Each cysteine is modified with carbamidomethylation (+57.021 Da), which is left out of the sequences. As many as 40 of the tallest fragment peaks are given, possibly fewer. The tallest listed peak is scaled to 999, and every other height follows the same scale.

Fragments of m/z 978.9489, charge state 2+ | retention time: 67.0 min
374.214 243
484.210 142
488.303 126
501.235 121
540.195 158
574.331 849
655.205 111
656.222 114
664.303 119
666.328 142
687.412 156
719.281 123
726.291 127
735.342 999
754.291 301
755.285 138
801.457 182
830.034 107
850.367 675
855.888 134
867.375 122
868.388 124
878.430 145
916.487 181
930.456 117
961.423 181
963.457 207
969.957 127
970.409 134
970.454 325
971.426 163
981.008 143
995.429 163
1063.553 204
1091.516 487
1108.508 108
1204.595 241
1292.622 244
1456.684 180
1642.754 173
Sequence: NSIDAYDN[Deamidated]FDNISLAQR (85%); something else (15%)
PTMs: deamidation on N8
Molecular formula: C83H125N23O32
Precursor error: -1.5 ppm
Matched intensity: 36%
Annotation: y5 (574.331); precursor-17^2 (970.454); y3 (374.214); y9 (1063.553); y7 (801.457); y8 (916.487); y12 (1456.684); y14 (1642.754); y6 (687.412); y15^2 (878.430); b5-17 (484.210); precursor-18^2 (969.957); b5 (501.235); b6 (664.303)

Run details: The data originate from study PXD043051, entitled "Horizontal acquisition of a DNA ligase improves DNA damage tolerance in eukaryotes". The sample was obtained from Adineta vaga. Enzymatic digestion was performed using trypsin. Tandem mass spectra were obtained on timsTOF Pro.